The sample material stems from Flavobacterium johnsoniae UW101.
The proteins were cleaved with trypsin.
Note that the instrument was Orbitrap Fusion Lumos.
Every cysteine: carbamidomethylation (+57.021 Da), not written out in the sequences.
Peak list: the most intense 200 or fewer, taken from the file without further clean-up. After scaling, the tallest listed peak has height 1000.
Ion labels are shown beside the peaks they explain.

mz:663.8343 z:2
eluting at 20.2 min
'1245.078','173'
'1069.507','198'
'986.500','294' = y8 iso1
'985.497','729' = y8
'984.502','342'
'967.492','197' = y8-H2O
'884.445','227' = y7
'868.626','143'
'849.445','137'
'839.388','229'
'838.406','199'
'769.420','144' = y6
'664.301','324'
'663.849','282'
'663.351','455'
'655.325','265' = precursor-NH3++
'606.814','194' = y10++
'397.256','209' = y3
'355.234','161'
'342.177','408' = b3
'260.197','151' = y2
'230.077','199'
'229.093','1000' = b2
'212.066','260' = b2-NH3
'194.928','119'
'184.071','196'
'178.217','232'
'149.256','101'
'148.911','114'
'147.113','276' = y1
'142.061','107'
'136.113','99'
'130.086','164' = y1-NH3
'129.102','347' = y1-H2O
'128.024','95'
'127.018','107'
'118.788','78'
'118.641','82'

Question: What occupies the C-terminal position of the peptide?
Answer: K, that is, lysine.

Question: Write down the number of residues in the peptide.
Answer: Length: 11 residues.

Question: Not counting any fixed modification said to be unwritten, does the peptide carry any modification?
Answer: Yep: deamidation on N6.

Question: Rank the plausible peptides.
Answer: NNITDN(+0.98)KEHLK, probability 90%